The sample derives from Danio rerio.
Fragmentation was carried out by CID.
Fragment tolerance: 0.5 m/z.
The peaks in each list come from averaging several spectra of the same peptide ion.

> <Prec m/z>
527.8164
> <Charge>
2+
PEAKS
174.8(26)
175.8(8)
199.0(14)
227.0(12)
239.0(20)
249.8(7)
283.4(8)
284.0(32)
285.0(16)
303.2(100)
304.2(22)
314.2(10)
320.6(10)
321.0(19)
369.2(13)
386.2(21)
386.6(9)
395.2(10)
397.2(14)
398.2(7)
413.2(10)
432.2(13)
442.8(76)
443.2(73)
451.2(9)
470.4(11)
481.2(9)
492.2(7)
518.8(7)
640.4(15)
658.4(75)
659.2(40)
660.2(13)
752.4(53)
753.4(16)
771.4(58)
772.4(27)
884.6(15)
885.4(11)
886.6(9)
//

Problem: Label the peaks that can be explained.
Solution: 284.0: b3, 303.2: y2, 386.2: y6^2, 397.2: b4, 432.2: y3, 442.8: y7^2, 492.2: y8^2, 518.8: precursor-18^2, 658.4: y5, 752.4: b7, 771.4: y6, 772.4: y6 M+1, 884.6: y7

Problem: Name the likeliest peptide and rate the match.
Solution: AVIIEPEKR [99%]

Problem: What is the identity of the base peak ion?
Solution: The ion observed at m/z 303.2 is y2. It represents the last 2 residues (KR), charge 1+.